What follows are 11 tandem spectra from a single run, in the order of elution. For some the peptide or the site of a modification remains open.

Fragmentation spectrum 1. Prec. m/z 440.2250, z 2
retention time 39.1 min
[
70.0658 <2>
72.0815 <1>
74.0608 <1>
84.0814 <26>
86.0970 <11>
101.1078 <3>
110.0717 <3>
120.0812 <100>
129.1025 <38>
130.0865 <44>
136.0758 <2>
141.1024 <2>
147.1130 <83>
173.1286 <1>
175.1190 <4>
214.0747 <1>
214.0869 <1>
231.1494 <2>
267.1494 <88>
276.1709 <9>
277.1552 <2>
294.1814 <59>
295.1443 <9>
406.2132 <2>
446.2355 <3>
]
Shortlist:
* LSTMAAER via the M+1 peak (weak)
Fragment assignments: 86.0970 is immonium L/I; 175.1190 is y1; 446.2355 is y4; 173.1286 is a2; 74.0608 is immonium T

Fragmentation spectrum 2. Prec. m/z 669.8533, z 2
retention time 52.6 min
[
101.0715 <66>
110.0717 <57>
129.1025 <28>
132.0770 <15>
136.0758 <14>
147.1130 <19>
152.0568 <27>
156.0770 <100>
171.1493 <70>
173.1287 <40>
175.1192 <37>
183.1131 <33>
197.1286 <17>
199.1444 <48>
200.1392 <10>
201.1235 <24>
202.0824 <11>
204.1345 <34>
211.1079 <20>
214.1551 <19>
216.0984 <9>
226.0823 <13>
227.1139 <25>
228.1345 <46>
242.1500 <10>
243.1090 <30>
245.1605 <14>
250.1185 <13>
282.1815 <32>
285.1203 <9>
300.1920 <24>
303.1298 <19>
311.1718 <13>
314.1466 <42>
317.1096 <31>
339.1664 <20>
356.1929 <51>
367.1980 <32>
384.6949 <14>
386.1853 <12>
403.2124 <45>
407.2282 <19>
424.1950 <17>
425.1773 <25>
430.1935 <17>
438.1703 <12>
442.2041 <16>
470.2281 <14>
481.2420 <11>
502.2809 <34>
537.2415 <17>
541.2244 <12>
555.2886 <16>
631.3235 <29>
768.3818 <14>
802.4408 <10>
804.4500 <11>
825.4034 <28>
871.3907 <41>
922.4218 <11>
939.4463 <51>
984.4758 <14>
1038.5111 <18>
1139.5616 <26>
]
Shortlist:
* VVTVNGHEVPMR via the M+1 peak (very strong)
Formula: C57H96N18O17S; Explained intensity: 35%; Bonds covered: 9 of 11; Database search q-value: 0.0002
Fragment assignments: 171.1493 is a2; 110.0717 is immonium H; 939.4463 is y8; 199.1444 is b2; 403.2124 is y3; 175.1192 is y1; 502.2809 is y4; 282.1815 is b3-H2O; 631.3235 is y5; 825.4034 is y7; 1139.5616 is y10; 300.1920 is b3; 1038.5111 is y9; 768.3818 is y6; 384.6949 is y6 2+; 470.2281 is y8 2+; 438.1703 is internal-NGHE; 386.1853 is y3-NH3; 922.4218 is y8-NH3

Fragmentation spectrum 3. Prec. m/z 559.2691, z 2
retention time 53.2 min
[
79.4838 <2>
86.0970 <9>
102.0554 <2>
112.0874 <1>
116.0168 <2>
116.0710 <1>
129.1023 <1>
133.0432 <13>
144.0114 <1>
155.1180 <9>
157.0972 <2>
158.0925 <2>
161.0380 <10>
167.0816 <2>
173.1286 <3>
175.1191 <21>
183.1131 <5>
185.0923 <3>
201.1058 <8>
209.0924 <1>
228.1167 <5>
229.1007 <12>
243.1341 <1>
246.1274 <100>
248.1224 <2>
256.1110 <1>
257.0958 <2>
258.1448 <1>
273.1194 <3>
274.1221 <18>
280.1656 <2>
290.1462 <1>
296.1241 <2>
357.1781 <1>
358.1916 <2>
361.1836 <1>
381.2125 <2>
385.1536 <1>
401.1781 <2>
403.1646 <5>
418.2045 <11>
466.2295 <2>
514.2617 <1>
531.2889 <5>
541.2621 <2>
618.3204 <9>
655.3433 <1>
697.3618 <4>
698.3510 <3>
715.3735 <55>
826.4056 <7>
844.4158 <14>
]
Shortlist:
* C[Carbamidomethyl]IEPSLGADR (very strong)
Formula: C45H76N14O17S; Explained intensity: 81%; Bonds covered: 8 of 9; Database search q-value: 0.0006
Fragment assignments: 246.1274 is a2; 715.3735 is y7; 175.1191 is y1; 274.1221 is b2; 844.4158 is y8; 133.0432 is a1; 418.2045 is y4; 86.0970 is immonium L/I; 618.3204 is y6; 826.4056 is y8-H2O; 403.1646 is b3; 531.2889 is y5; 697.3618 is y7-H2O; 698.3510 is y7-NH3; 273.1194 is y2-NH3; 185.0923 is internal-PS; 401.1781 is y4-NH3; 102.0554 is immonium E; 158.0925 is y1-NH3; 358.1916 is y7 2+; 167.0816 is internal-PS-H2O; 157.0972 is internal-PS-CO; 541.2621 is internal-PSLGAD; 385.1536 is b3-H2O; 290.1462 is y2; 243.1341 is internal-IE; 256.1110 is b2-H2O; 112.0874 is immonium R-NH3; 357.1781 is internal-LGAD; 361.1836 is y3; 258.1448 is internal-SLG; 514.2617 is y5-NH3

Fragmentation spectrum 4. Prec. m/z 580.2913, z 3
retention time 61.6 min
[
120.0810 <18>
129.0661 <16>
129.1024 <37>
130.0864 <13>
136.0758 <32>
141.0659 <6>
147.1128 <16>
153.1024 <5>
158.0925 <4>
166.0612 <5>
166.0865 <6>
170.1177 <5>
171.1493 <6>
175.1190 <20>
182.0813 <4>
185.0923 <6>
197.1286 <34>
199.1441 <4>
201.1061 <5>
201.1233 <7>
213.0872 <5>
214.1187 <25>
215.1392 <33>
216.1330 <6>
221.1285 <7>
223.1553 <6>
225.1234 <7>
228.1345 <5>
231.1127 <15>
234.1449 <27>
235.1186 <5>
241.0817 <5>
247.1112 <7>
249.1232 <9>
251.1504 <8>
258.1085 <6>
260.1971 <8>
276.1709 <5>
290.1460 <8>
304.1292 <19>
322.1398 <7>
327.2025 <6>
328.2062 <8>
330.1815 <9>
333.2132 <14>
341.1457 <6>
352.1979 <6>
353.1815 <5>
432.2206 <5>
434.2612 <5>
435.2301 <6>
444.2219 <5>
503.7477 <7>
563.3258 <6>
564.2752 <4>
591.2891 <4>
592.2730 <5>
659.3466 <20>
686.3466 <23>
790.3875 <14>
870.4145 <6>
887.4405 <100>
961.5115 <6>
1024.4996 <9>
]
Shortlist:
* EIQETLHPMGGLQER via the M+1 peak (strong)
Formula: C73H120N22O25S; Explained intensity: 33%; Bonds covered: 6 of 14; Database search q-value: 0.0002
Fragment assignments: 887.4405 is y8; 215.1392 is a2; 659.3466 is y6; 175.1190 is y1; 790.3875 is y7; 1024.4996 is y9; 503.7477 is y9-H2O 2+; 225.1234 is b2-H2O; 352.1979 is internal-TLH; 870.4145 is y8-NH3; 444.2219 is y8 2+; 432.2206 is y3; 353.1815 is b3-H2O; 228.1345 is internal-GGL; 158.0925 is y1-NH3

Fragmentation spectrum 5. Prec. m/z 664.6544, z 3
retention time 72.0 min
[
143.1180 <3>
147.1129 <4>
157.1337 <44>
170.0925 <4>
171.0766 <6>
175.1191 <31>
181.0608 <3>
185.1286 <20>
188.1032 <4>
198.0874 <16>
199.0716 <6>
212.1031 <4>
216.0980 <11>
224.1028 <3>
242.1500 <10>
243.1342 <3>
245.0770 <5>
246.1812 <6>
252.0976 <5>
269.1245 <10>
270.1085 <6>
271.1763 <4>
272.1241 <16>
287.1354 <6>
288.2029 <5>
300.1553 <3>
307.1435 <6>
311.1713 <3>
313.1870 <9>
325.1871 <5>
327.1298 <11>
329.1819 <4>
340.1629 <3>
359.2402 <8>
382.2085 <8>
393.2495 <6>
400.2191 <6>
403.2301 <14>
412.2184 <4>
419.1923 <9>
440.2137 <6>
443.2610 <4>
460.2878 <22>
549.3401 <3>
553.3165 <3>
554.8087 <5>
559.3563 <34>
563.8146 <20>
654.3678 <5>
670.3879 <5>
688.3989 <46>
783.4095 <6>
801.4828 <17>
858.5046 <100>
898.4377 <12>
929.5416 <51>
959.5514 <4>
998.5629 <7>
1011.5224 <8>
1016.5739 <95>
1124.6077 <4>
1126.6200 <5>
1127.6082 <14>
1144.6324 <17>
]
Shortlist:
* M[Oxidation]EQNSYVIIDETGIHAR (strong)
Formula: C84H134N24O30S; Explained intensity: 8%; Bonds covered: 7 of 16; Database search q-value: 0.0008
Fragment assignments: 175.1191 is y1; 898.4377 is y8; 1011.5224 is y9; 783.4095 is y7; 654.3678 is y6; 1124.6077 is y10; 553.3165 is y5

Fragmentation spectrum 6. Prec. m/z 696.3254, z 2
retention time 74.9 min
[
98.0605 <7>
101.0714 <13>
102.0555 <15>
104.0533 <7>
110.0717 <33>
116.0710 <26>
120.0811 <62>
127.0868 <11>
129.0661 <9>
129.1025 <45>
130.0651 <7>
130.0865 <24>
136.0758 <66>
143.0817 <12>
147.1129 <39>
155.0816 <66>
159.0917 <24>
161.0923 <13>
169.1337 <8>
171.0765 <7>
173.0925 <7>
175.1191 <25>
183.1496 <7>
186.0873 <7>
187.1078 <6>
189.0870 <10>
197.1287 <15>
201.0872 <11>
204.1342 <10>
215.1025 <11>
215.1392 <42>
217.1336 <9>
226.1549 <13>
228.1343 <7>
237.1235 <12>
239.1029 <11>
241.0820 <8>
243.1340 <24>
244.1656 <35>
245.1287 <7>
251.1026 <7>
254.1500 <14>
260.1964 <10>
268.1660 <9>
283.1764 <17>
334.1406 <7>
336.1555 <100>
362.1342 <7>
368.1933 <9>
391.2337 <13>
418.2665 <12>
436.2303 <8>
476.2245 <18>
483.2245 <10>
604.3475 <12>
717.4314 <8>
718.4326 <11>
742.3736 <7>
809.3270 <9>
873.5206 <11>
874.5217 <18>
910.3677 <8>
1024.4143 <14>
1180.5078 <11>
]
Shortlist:
* LPGVNTSMDWDR via the M+1 peak (weak)
* LPGVNTAM[Oxidation]DWDR via the M+1 peak (very weak)
More than one sequence is compatible with the scan.
Fragment assignments for the first candidate: 175.1191 is y1; 159.0917 is immonium W; 476.2245 is y3; 1024.4143 is y8; 1180.5078 is y10; 809.3270 is y6; 268.1660 is b3; 910.3677 is y7; 104.0533 is immonium M; 183.1496 is a2

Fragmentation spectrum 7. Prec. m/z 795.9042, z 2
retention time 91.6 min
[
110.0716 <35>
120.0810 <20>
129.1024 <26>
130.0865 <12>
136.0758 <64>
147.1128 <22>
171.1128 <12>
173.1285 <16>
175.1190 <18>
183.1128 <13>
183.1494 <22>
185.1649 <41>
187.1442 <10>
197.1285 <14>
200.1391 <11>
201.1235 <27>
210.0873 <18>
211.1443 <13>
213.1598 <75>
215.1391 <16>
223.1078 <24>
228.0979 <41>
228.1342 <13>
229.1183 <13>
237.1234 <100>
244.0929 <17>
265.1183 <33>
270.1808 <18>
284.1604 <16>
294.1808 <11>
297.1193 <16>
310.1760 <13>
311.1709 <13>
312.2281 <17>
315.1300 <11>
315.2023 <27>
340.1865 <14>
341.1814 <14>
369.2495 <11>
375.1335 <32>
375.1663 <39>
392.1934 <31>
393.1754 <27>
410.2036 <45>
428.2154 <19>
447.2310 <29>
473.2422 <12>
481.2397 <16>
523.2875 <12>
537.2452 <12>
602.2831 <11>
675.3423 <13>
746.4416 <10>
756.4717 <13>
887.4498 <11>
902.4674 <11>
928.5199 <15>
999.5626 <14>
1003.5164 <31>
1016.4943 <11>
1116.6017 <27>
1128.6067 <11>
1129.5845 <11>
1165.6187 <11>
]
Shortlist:
* MDQVLTNLIDNASR via the M+1 peak (strong)
Formula: C65H112N20O24S; Explained intensity: 12%; Bonds covered: 7 of 13; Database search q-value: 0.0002
Fragment assignments: 375.1335 is b3; 1003.5164 is y9; 447.2310 is y4; 1116.6017 is y10; 175.1190 is y1; 675.3423 is y6; 902.4674 is y8

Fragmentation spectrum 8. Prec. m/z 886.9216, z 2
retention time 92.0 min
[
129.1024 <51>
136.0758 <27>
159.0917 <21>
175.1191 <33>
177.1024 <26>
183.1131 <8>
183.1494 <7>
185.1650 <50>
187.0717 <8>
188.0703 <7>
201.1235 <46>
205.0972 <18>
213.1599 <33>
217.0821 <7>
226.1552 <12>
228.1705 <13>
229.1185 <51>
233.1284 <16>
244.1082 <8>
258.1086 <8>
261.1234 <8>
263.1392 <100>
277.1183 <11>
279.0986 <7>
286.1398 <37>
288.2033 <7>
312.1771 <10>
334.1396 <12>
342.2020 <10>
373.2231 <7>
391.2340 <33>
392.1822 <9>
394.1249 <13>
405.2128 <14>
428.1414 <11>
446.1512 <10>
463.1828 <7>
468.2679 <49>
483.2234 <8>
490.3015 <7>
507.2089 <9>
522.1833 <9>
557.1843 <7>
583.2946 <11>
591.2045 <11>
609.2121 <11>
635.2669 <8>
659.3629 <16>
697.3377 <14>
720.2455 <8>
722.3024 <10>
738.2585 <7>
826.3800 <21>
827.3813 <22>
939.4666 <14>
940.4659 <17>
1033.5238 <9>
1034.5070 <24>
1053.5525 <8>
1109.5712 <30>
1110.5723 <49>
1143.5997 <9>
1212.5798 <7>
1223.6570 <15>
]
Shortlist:
* VEGFESGADDYIVKPF (moderate)
Fragment assignments: 263.1392 is y2; 229.1185 is b2; 201.1235 is a2; 286.1398 is b3; 391.2340 is y3; 136.0758 is immonium Y; 394.1249 is internal-DDY; 334.1396 is internal-EGF; 392.1822 is internal-DYI; 507.2089 is internal-DDYI; 373.2231 is y3-H2O; 463.1828 is internal-EGFE; 490.3015 is y4

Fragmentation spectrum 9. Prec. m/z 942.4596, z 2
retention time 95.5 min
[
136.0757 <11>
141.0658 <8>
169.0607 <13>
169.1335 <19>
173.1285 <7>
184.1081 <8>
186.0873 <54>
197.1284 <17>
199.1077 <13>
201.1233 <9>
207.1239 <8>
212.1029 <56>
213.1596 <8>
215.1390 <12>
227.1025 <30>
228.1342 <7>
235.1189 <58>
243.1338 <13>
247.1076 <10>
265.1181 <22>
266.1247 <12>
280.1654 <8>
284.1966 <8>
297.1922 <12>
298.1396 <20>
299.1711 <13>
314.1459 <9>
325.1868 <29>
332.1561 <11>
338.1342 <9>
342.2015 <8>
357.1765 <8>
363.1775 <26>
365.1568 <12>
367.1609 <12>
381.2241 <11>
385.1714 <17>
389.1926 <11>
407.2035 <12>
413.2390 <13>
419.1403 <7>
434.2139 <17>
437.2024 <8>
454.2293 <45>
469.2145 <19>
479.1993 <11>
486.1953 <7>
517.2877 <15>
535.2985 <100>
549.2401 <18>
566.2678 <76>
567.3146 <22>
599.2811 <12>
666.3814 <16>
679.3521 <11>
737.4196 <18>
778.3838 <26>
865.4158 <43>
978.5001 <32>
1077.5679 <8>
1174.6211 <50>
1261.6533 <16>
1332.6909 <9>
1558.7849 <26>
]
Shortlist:
* ANLTSDDIDLFIPHQAN (strong)
Formula: C82H126N22O29; Explained intensity: 18%; Bonds covered: 6 of 16; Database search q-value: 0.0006
Fragment assignments: 566.2678 is y5; 186.0873 is b2; 469.2145 is y4; 549.2401 is y5-NH3; 169.0607 is b2-NH3; 299.1711 is b3; 332.1561 is y3; 679.3521 is y6; 314.1459 is y3-H2O

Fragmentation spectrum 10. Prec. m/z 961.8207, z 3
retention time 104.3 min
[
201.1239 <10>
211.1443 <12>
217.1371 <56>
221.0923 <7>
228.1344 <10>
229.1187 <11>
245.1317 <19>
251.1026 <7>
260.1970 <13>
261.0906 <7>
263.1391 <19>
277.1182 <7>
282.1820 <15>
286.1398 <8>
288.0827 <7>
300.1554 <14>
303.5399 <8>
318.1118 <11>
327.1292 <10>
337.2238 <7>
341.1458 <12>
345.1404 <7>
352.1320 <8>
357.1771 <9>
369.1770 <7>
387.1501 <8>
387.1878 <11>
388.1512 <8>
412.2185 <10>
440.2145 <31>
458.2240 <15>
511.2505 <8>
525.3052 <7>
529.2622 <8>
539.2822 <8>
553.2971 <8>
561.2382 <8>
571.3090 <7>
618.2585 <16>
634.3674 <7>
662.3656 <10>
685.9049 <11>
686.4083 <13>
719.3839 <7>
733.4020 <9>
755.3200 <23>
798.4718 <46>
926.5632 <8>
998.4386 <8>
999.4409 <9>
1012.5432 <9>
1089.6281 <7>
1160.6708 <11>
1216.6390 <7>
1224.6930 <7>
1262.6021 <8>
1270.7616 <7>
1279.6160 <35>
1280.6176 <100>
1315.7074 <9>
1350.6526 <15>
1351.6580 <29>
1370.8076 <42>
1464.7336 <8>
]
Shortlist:
* MIYGMEGMLVDDGVPIAYKPQDVVLK via the M+2 peak (strong)
Formula: C130H209N29O38S3; Explained intensity: 37%; Bonds covered: 7 of 25; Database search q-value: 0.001
Fragment assignments: 217.1371 is a2; 798.4718 is y7; 1370.8076 is y12; 440.2145 is internal-PQDV; 245.1317 is b2; 282.1820 is internal-PIA; 260.1970 is y2; 686.4083 is y12 2+ 13C; 341.1458 is internal-PQD; 318.1118 is internal-GME; 1160.6708 is y10; 685.9049 is y12 2+; 539.2822 is internal-PQDVV; 387.1501 is internal-VDDG; 352.1320 is internal-YGM; 926.5632 is y8; 369.1770 is internal-DGVP; 1089.6281 is y9; 288.0827 is internal-DDG

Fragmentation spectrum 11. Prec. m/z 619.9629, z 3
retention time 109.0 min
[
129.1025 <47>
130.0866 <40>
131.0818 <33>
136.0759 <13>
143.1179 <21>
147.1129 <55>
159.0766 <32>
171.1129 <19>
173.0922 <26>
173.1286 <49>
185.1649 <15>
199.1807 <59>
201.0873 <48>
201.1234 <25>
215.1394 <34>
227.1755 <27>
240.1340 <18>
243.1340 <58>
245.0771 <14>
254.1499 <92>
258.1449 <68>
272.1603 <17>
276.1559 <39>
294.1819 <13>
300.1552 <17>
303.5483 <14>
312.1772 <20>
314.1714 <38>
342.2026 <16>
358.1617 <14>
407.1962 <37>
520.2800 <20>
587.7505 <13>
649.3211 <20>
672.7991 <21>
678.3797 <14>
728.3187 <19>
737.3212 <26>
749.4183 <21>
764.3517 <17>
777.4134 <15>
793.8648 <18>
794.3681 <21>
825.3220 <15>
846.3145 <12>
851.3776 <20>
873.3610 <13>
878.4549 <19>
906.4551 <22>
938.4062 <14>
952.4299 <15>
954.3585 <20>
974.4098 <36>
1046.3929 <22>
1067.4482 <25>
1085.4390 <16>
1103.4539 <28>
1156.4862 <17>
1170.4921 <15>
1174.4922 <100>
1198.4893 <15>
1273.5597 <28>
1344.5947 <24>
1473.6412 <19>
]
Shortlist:
* ASLIEAVAETSDELMEK with a sodium ion in place of a proton (+21.982 Da) (unlocalised) (strong)
Fragment assignments: 1174.4922 is y10; 254.1499 is b3-H2O; 258.1449 is y2-H2O; 199.1807 is internal-LI-CO; 243.1340 is internal-IE; 147.1129 is y1; 173.1286 is internal-SL-CO; 201.0873 is internal-EA; 129.1025 is y1-H2O; 130.0866 is y1-NH3; 276.1559 is y2; 314.1714 is internal-IEA; 407.1962 is y3; 215.1394 is internal-IE-CO; 131.0818 is a2; 159.0766 is b2; 1103.4539 is y9; 1273.5597 is y11; 227.1755 is internal-LI; 173.0922 is internal-EA-CO; 737.3212 is y13 2+; 201.1234 is internal-SL; 1344.5947 is y12; 906.4551 is b9; 143.1179 is internal-AV-CO; 794.3681 is y14 2+ 13C; 672.7991 is y12 2+; 851.3776 is y7; 649.3211 is y5; 520.2800 is y4; 878.4549 is a9; 171.1129 is internal-AV; 728.3187 is y13-H2O 2+; 1473.6412 is y13; 793.8648 is y14 2+; 272.1603 is b3; 300.1552 is internal-EAV; 764.3517 is y6; 1156.4862 is y10-H2O; 1085.4390 is y9-H2O; 952.4299 is y8; 358.1617 is internal-DEL; 245.0771 is internal-DE; 587.7505 is y10 2+

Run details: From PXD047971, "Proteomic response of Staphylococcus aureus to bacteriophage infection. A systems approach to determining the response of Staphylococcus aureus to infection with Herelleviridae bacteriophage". Origin (species): Staphylococcus aureus. Sample conditions: strain: SA191REV (sequence type 239); material: cells; medium: LB. Proteins were proteolysed with trypsin. Data were collected on Q Exactive HF.